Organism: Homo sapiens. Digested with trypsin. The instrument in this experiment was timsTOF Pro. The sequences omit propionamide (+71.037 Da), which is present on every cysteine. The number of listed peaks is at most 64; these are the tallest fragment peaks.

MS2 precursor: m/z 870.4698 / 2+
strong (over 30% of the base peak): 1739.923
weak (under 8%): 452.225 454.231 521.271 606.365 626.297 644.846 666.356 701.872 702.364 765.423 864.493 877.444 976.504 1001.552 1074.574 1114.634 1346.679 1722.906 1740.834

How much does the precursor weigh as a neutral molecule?
A neutral mass of 1738.925 Da follows from (m/z − 1.00728) × 2.

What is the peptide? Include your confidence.
[Gln->pyro-Glu]-QLLNCLHVVTLYNR
Assignment confidence: 99%

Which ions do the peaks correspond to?
y3 at 452.225, b5 at 626.297, y5 at 666.356, y11^2 at 701.872, y6 at 765.423, y7 at 864.493, y8 at 1001.552, b9 at 1074.574, y9 at 1114.634, precursor at 1739.923

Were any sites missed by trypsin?
It has none.

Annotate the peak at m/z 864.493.
That peak, m/z 864.493, is y7: the last 7 residues (VVTLYNR), charge 1+.

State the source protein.
Glycogen phosphorylase, brain form (PYGB, P11216), residues 577 to 590.